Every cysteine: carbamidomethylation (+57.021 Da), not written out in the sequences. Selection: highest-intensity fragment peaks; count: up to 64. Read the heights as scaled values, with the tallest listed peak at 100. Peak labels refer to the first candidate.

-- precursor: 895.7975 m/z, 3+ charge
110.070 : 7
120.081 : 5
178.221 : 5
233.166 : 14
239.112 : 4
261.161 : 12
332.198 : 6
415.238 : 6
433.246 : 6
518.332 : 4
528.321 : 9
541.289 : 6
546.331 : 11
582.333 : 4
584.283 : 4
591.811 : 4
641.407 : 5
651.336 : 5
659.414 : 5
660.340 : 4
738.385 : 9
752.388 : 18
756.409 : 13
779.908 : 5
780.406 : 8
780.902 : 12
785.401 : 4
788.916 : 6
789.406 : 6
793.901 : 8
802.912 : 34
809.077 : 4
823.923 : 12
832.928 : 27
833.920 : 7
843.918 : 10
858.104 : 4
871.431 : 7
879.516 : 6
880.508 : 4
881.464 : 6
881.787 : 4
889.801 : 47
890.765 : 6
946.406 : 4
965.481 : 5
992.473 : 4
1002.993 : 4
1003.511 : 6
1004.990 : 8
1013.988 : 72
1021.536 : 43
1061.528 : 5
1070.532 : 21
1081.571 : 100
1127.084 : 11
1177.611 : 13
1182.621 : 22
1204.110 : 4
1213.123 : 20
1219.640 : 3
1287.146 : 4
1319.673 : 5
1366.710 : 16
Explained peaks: 110.070 -> imm H; 120.081 -> imm F; 233.166 -> a2; 261.161 -> b2; 332.198 -> b3; 415.238 -> b4-18; 433.246 -> b4; 518.332 -> a5; 528.321 -> b5-18; 541.289 -> y9^2; 546.331 -> b5; 584.283 -> int PTFHT; 591.811 -> y10^2; 641.407 -> b6-18; 651.336 -> y11-18^2; 659.414 -> b6; 660.340 -> y11^2; 752.388 -> b13^2; 756.409 -> y6; 785.401 -> y20^3; 793.901 -> b14-18^2; 802.912 -> b14^2; 809.077 -> y21^3; 823.923 -> y14-18^2; 832.928 -> y14^2; 858.104 -> y22^3; 871.431 -> y7; 889.801 -> precursor-18^3; 1004.990 -> y17-18^2; 1013.988 -> y17^2; 1021.536 -> b9; 1061.528 -> y18-18^2; 1070.532 -> y18^2; 1081.571 -> y9; 1127.084 -> y19^2; 1182.621 -> y10; 1204.110 -> y21-18^2; 1213.123 -> y21^2; 1219.640 -> b11; 1319.673 -> y11; 1366.710 -> b12
Peptide call: LFATLLPQDPTFHTPLDLYAYAR, carrying a sodium ion in place of a proton (+21.982 Da) at an undetermined site
Match confidence: strong
Precursor neutral mass: 2684.371 Da

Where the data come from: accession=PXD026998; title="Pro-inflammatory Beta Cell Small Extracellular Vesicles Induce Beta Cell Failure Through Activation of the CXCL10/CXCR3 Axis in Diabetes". This sample is of Mus musculus origin. Sample conditions: strain: MIN6; material: small extracellular vesicles from beta cells; treatment: pro-inflammatory cytokines. Cleaved with trypsin. Data were collected with HCD fragmentation on Orbitrap Fusion Lumos.